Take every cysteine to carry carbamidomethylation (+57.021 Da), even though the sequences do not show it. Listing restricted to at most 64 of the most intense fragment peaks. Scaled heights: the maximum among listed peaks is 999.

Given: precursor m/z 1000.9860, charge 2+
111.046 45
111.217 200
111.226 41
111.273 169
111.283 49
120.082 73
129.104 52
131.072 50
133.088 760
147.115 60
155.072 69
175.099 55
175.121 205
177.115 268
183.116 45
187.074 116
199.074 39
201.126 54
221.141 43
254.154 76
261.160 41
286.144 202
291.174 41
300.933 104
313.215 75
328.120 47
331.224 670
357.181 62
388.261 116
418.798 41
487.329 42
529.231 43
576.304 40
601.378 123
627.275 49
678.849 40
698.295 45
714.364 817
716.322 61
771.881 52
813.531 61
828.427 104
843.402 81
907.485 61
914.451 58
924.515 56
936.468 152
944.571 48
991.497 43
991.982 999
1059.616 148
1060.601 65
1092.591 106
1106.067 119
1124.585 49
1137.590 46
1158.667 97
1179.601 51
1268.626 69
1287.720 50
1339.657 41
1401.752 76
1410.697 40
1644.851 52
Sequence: ESELDAAMTEAFLFDRR, probability 99%
PTMs: none
Chemical formula: C86H133N23O30S
Theoretical neutral mass: 1999.9309 Da
Precursor error: +13.2 ppm
Bond coverage: 9 of 16
Organism: Brochothrix thermosphacta
Observed mass: 1999.957 Da
Order not shown by the fragments: S2-E3, M8-E10, A11-D15
Matched peaks: 175.121: y1 +R; 331.224: y2 +R; 924.515: y7; 678.849: y11++; 714.364: y12++ +A; 771.881: y13++ +D; 828.427: y14++ +L; 936.468: y16++ +SE; 716.322: b7; 313.215: y2-H2O; 576.304: y4-NH3; 907.485: y7-NH3; 1137.590: y9-NH3; 1268.626: y10-NH3; 1339.657: y11-NH3; 1410.697: y12-NH3; 199.074: b2-H2O; 328.120: b3-H2O; 627.275: b6-H2O; 991.982: p-H2O++; 187.074: DA internal; 120.082: F immonium

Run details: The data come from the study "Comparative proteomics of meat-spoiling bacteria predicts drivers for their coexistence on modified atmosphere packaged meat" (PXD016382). Sample conditions: material: bacterial cells; medium: meat simulation medium; time: exponential growth phase. The protease here was trypsin. Peptides were fragmented with HCD and the spectra were recorded on Q Exactive HF-X.